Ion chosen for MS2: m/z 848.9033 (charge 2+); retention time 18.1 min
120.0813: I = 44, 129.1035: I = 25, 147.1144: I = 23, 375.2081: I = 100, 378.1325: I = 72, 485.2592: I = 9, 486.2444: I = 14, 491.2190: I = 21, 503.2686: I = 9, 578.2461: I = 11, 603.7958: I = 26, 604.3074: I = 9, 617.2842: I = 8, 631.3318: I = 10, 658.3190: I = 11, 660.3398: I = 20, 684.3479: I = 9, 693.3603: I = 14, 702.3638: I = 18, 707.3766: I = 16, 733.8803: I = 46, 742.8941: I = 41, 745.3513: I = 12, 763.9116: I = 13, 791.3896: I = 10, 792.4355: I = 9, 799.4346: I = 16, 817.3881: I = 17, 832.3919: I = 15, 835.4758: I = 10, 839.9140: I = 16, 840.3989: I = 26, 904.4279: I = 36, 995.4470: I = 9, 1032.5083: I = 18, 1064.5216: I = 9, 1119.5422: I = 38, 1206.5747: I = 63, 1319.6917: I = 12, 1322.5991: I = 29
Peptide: DDFLSSKSDAGAQPMK, 99%
Modifications: none
Molecular formula: C71H113N19O27S
Calculated monoisotopic mass: 1695.7774 Da
Intensity explained: 77%
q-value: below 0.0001
Neutral mass: 1695.792 Da
Order not shown by the fragments: G11-A12, P14-M15
Matched peaks: 120.0813 = immonium F | 129.1035 = y1-H2O | 147.1144 = y1 | 375.2081 = y3 | 378.1325 = b3 | 485.2592 = y4-H2O | 486.2444 = y4-NH3 | 491.2190 = b4 | 503.2686 = y4 | 578.2461 = b5 | 603.7958 = y12 2+ | 631.3318 = y6 | 660.3398 = y13 2+ | 702.3638 = y7 | 733.8803 = y14 2+ | 791.3896 = y15 2+ | 817.3881 = y8 | 840.3989 = prec-NH3 2+ | 904.4279 = y9 | 995.4470 = b9 | 1032.5083 = y10 | 1119.5422 = y11 | 1206.5747 = y12 | 1319.6917 = y13 | 1322.5991 = b13

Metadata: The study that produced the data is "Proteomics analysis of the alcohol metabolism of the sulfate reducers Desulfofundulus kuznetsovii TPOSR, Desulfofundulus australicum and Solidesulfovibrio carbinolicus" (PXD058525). Recorded for this sample: material: cells; genotype: wild type; treatment: electron donor: ethanol; dose: 20 mM; medium: sulfate basal medium with cobalt and vitamin B12; time: mid-exponential phase. Peptides were produced with trypsin as the protease. Instrument and fragmentation method: Orbitrap Exploris 480, HCD.